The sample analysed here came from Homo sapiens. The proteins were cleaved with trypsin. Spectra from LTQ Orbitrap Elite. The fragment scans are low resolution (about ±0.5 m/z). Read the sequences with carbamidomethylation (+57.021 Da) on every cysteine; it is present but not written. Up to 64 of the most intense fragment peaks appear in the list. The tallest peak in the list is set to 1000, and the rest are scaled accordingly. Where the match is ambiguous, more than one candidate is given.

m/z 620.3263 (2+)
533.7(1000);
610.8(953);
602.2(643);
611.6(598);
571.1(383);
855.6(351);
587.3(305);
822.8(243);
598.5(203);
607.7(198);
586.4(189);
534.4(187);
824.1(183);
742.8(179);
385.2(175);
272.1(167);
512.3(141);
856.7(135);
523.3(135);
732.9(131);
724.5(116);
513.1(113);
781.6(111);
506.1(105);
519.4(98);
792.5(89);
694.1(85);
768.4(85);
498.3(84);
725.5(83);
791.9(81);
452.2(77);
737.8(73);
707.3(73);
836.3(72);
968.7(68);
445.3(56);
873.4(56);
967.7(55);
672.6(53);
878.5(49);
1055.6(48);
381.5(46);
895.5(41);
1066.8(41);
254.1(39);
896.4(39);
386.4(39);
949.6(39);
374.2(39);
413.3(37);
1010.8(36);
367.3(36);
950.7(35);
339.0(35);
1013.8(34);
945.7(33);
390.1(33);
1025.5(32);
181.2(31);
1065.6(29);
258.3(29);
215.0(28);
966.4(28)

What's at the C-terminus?
The residue is arginine (R).

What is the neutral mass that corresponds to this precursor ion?
Taking the proton mass 1.00728 off the m/z and then multiplying by 2 gives 1238.638 Da.

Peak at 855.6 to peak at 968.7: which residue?
A gap of 113.1 fits leucine or isoleucine (L/I), residue mass 113.1.

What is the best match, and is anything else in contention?
SPSISNMAALSR[Label:13C(6)]
Chance of being right: 0.95

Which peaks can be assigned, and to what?
181.2 -> y1, 452.2 -> y4, 523.3 -> y5, 768.4 -> y7, 855.6 -> y8, 968.7 -> y9, 1055.6 -> y10, 272.1 -> b3, 385.2 -> b4, 586.4 -> b6, 519.4 -> y10-H2O(2+), 254.1 -> b3-H2O, 367.3 -> b4-H2O, 386.4 -> b4 13C, 856.7 -> y8 13C

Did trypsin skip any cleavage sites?
Zero.